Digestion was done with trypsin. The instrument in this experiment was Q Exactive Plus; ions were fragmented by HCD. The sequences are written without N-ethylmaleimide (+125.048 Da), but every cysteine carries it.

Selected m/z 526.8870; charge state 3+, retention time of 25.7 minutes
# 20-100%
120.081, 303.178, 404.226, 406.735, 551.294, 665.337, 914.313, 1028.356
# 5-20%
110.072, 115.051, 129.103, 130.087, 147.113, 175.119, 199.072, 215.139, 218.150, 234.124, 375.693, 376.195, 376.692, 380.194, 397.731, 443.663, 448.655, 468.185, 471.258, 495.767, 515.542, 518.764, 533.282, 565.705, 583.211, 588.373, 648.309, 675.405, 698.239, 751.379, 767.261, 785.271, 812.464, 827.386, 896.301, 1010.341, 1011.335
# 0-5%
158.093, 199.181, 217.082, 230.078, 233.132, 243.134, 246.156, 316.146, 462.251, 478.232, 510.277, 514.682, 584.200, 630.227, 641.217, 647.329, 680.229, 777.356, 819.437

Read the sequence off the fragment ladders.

Precursor at m/z 526.8870 and 3+, hence neutral mass 1577.639 Da.

The y-ion series, read from the C-terminus, with a start of 19.018 (water plus a proton):
y1 175.119: +156.101 = R
y2 246.156: +71.037 = A
y3 303.178: +57.022 = G
y4 404.226: +101.048 = T
y5 551.294: +147.068 = F
y6 665.337: +114.043 = N
Last y ion to whole peptide (MH+): 913.31 = a gap, not read here

b series, read from the N-terminus, starting from a proton (1.007):
b? 115.051: +114.044 = maybe N, or G + G
b? 230.078: +115.027 = D
b? 468.185: +238.107 = a gap, perhaps H + T
b? 583.211: +115.026 = D
b? 698.239: +115.028 = D
b? 785.271: +87.032 = S
b? 914.313: +129.042 = E
b? 1028.356: +114.043 = N

So far the sequence reads (114.044 Da)D(238.107 Da)DDSENFTGAR, with masses in place of the unread parts.

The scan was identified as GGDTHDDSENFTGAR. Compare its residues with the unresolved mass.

- GG: calculated 114.043, observed 114.044
- TH: calculated 238.107, observed 238.107
Peptide mass: 1577.634 Da (calculated).

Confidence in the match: confident
Annotation: 110.07 [immonium H]; 115.05 [b2]; 120.08 [immonium F]; 158.09 [y1-NH3]; 175.12 [y1]; 199.07 [int DT-H2O]; 217.08 [int DT]; 230.08 [b3]; 246.16 [y2]; 303.18 [y3]; 404.23 [y4]; 448.66 [b9-H2O(2+)]; 468.19 [b5]; 514.68 [b10(2+)]; 533.28 [y5-H2O]; 551.29 [y5]; 583.21 [b6]; 630.23 [b12-NH3(2+)]; 647.33 [y6-H2O]; 648.31 [y6-NH3]; 665.34 [y6]; 680.23 [b7-H2O]; 698.24 [b7]; 767.26 [b8-H2O]; 777.36 [y7-NH3]; 785.27 [b8]; 896.30 [b9-H2O]; 914.31 [b9]; 1010.34 [b10-H2O]; 1011.34 [b10-NH3]; 1028.36 [b10]
Probable second peptide in the scan: LEHSGVTIAK [z=2] - 147.11 [y1]; 218.15 [y2]; 243.13 [b2]; 380.19 [b3]; 588.37 [y6]; 675.41 [y7]; 812.46 [y8]